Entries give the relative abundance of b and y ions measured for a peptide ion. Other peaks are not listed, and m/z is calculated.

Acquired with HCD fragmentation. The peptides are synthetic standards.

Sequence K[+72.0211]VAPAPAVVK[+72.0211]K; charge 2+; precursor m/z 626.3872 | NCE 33
147.1128 = 169 (y1)
300.1918 = 603 (b2)
347.2289 = 228 (y2)
354.2080 = 15 (b7++)
357.2314 = 180 (y6++)
371.2289 = 642 (b3)
392.7500 = 26 (y7++)
441.2764 = 45 (y8++)
446.2973 = 219 (y3)
468.2816 = 27 (b4)
476.7949 = 57 (y9++)
539.3188 = 46 (b5)
545.3657 = 109 (y4)
616.4028 = 29 (y5)
713.4556 = 768 (y6)
784.4927 = 155 (y7)
806.4771 = 131 (b8)
881.5455 = 999 (y8)
952.5826 = 969 (y9)
1051.6510 = 110 (y10)

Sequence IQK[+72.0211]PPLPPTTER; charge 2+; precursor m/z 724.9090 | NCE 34
175.1190 = 104 (y1)
242.1499 = 162 (b2)
304.1616 = 8 (y2)
350.6848 = 102 (y6++)
405.2092 = 10 (y3)
407.2269 = 20 (y7++)
442.2660 = 250 (b3)
455.7533 = 23 (y8++)
504.2797 = 380 (y9++)
603.3097 = 30 (y5)
604.3377 = 13 (y10++)
700.3624 = 388 (y6)
749.4556 = 8 (b6)
813.4465 = 36 (y7)
910.4993 = 256 (y8)
1007.5520 = 999 (y9)
1207.6681 = 112 (y10)

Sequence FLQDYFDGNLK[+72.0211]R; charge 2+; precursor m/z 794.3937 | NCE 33
175.1190 = 201 (y1)
261.1598 = 216 (b2)
375.2350 = 132 (y2)
389.2183 = 84 (b3)
461.2431 = 14 (y7++)
488.3191 = 89 (y3)
504.2453 = 101 (b4)
602.3621 = 71 (y4)
659.3835 = 999 (y5)
667.3086 = 9 (b5)
774.4105 = 637 (y6)
921.4789 = 808 (y7)
1084.5422 = 656 (y8)
1199.5691 = 849 (y9)
1327.6277 = 384 (y10)
1440.7118 = 22 (y11)

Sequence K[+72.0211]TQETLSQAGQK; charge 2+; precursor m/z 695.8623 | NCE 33
147.1128 = 483 (y1)
275.1714 = 69 (y2)
302.1711 = 571 (b2)
332.1928 = 402 (y3)
403.2299 = 619 (y4)
430.2296 = 282 (b3)
531.2885 = 227 (y5)
559.2722 = 123 (b4)
618.3206 = 999 (y6)
660.3199 = 63 (b5)
731.4046 = 498 (y7)
832.4523 = 913 (y8)
860.4360 = 41 (b7)
961.4949 = 834 (y9)
1089.5535 = 936 (y10)
1190.6012 = 617 (y11)

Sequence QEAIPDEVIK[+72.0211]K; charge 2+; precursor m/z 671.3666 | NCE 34
147.1128 = 184 (y1)
258.1085 = 242 (b2)
329.1456 = 430 (b3)
347.2289 = 383 (y2)
450.7555 = 141 (y7++)
460.3130 = 206 (y3)
559.3813 = 66 (y4)
654.3093 = 29 (b6)
688.4240 = 110 (y5)
803.4509 = 46 (y6)
882.4203 = 31 (b8)
900.5037 = 999 (y7)
1013.5877 = 97 (y8)
1084.6249 = 82 (y9)

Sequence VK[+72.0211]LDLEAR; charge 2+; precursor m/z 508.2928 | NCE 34
175.1190 = 541 (y1)
246.1561 = 224 (y2)
300.1918 = 257 (b2)
375.1987 = 49 (y3)
458.7585 = 50 (y7++)
488.2827 = 322 (y4)
603.3097 = 400 (y5)
716.3937 = 999 (y6)
916.5098 = 274 (y7)

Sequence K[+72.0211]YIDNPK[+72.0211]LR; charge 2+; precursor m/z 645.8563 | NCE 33
175.1190 = 138 (y1)
288.2030 = 48 (y2)
293.1896 = 10 (y4++)
364.1867 = 280 (b2)
477.2708 = 115 (b3)
488.3191 = 21 (y3)
585.3719 = 384 (y4)
592.2977 = 34 (b4)
699.4148 = 536 (y5)
706.3406 = 15 (b5)
803.3934 = 6 (b6)
814.4418 = 639 (y6)
927.5258 = 999 (y7)
1090.5891 = 393 (y8)

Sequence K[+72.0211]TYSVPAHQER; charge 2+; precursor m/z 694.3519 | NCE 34
175.1190 = 182 (y1)
302.1711 = 179 (b2)
304.1616 = 38 (y2)
432.2201 = 41 (y3)
465.2344 = 97 (b3)
552.2664 = 39 (b4)
640.3162 = 50 (y5)
737.3689 = 999 (y6)
836.4373 = 112 (y7)
923.4694 = 204 (y8)
1086.5327 = 282 (y9)
1187.5803 = 123 (y10)

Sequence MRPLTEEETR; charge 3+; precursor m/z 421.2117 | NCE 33
175.1190 = 482 (y1)
193.1045 = 9 (b3++)
276.1666 = 999 (y2)
288.1489 = 487 (b2)
300.1703 = 44 (b5++)
364.6916 = 12 (b6++)
385.2016 = 58 (b3)
405.2092 = 588 (y3)
498.2857 = 770 (b4)
534.2518 = 925 (y4)
565.7936 = 91 (y9++)
599.3334 = 213 (b5)
663.2944 = 566 (y5)
728.3760 = 161 (b6)
764.3421 = 141 (y6)
857.4186 = 39 (b7)
877.4261 = 26 (y7)
974.4789 = 12 (y8)

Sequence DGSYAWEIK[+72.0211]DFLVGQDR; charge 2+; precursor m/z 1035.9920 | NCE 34
173.0557 = 100 (b2)
175.1190 = 524 (y1)
260.0877 = 332 (b3)
290.1459 = 129 (y2)
418.2045 = 73 (y3)
423.1510 = 86 (b4)
475.2259 = 999 (y4)
494.1881 = 266 (b5)
574.2944 = 452 (y5)
575.2986 = 125 (y9++)
680.2675 = 84 (b6)
687.3784 = 274 (y6)
809.3101 = 167 (b7)
834.4468 = 833 (y7)
922.3941 = 57 (b8)
949.4738 = 733 (y8)
1149.5898 = 999 (y9)
1262.6740 = 803 (y10)
1391.7166 = 872 (y11)
1577.7958 = 579 (y12)
1648.8330 = 221 (y13)

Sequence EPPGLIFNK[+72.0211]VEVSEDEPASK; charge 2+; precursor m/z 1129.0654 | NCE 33
147.1128 = 194 (y1)
227.1026 = 82 (b2)
234.1448 = 225 (y2)
305.1819 = 443 (y3)
324.1554 = 38 (b3)
402.2347 = 999 (y4)
494.2609 = 57 (b5)
531.2773 = 249 (y5)
607.3450 = 97 (b6)
646.3043 = 132 (y6)
754.4134 = 38 (b7)
775.3469 = 122 (y7)
862.3788 = 454 (y8)
961.4473 = 238 (y9)
1056.0126 = 26 (b19++)
1064.5441 = 85 (y19++)
1090.4899 = 376 (y10)
1167.6409 = 37 (b10)
1189.5583 = 282 (y11)
1389.6744 = 131 (y12)
1503.7173 = 159 (y13)
1650.7858 = 292 (y14)
1763.8698 = 104 (y15)

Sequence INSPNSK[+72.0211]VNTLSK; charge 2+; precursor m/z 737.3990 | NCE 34
147.1128 = 151 (y1)
228.1343 = 725 (b2)
234.1448 = 424 (y2)
315.1663 = 334 (b3)
347.2289 = 157 (y3)
407.2087 = 27 (b7++)
448.2766 = 128 (y4)
474.7717 = 23 (y8++)
562.3195 = 469 (y5)
580.3195 = 968 (y10++)
623.8355 = 253 (y11++)
661.3879 = 519 (y6)
813.4101 = 64 (b7)
861.5040 = 234 (y7)
912.4785 = 15 (b8)
948.5360 = 627 (y8)
1062.5790 = 434 (y9)
1159.6317 = 999 (y10)
1246.6637 = 508 (y11)
1360.7067 = 95 (y12)

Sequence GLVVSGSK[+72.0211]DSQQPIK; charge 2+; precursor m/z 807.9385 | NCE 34
147.1128 = 259 (y1)
171.1128 = 562 (b2)
260.1969 = 66 (y2)
270.1812 = 927 (b3)
357.2496 = 587 (y3)
456.2816 = 41 (b5)
485.3082 = 102 (y4)
613.3668 = 56 (y5)
623.8173 = 52 (y11++)
700.3988 = 327 (y6)
815.4258 = 358 (y7)
1015.5419 = 213 (y8)
1102.5739 = 176 (y9)
1159.5953 = 519 (y10)
1246.6273 = 999 (y11)
1345.6958 = 307 (y12)

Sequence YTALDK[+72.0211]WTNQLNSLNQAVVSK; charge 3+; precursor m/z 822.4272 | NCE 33
147.1128 = 347 (y1)
234.1448 = 820 (y2)
265.1183 = 344 (b2)
333.2133 = 596 (y3)
336.1554 = 198 (b3)
373.2138 = 82 (y7++)
432.2816 = 328 (y4)
449.2395 = 69 (b4)
503.3188 = 299 (y5)
564.2664 = 134 (b5)
583.2798 = 69 (b9++)
631.3774 = 110 (y6)
647.3091 = 86 (b10++)
745.4203 = 581 (y7)
764.3825 = 278 (b6)
858.5043 = 300 (y8)
945.5364 = 486 (y9)
950.4618 = 190 (b7)
1051.5095 = 110 (b8)
1059.5793 = 999 (y10)
1165.5524 = 220 (b9)
1172.6633 = 243 (y11)
1293.6110 = 121 (b10)